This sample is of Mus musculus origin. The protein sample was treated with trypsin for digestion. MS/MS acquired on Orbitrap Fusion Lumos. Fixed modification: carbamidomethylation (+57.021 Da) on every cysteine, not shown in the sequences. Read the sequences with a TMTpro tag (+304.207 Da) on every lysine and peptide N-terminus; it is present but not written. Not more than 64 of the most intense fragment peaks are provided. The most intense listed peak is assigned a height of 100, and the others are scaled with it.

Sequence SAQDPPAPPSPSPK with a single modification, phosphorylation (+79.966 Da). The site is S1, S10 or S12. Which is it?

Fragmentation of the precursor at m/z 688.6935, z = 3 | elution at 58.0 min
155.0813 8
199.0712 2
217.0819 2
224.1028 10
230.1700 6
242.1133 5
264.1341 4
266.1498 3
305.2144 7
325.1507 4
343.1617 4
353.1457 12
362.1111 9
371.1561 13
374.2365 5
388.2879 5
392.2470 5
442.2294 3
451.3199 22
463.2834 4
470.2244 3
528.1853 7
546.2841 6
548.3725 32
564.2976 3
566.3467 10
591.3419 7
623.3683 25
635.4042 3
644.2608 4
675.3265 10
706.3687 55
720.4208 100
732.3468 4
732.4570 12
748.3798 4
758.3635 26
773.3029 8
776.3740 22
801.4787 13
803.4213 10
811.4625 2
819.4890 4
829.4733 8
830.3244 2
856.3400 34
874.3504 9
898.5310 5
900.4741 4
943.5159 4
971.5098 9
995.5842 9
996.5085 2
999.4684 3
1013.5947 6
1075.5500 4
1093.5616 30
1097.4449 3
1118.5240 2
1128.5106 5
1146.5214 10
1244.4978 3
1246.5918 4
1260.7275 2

The peptide is SAQDPPAPPS[Phospho]PSPK; the site is S10. What is seen for y(3) at 635.4042 and y(4) at 732.4570 fits S10 and does not fit S12. b(4) at 706.3687, b(5) at 803.4213 and y(7) at 1093.5616 will fit S10 but will not fit S1.

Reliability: near certain
Assignments: 266.1498: PPA internal | 305.2144: intact tag | 362.1111: PPS[Phospho] internal | 392.2470: b(1) | 451.3199: y(1) | 463.2834: b(2) | 548.3725: y(2) | 591.3419: b(3) | 635.4042: y(3) | 706.3687: b(4) | 732.4570: y(4) | 801.4787: y(5)-H3PO4 | 803.4213: b(5) | 898.5310: y(6)-H3PO4 | 900.4741: b(6) | 943.5159: a(7) | 971.5098: b(7) | 995.5842: y(7)-H3PO4 | 996.5085: y(6) | 1075.5500: y(7)-H2O | 1093.5616: y(7) | 1260.7275: y(10)-H3PO4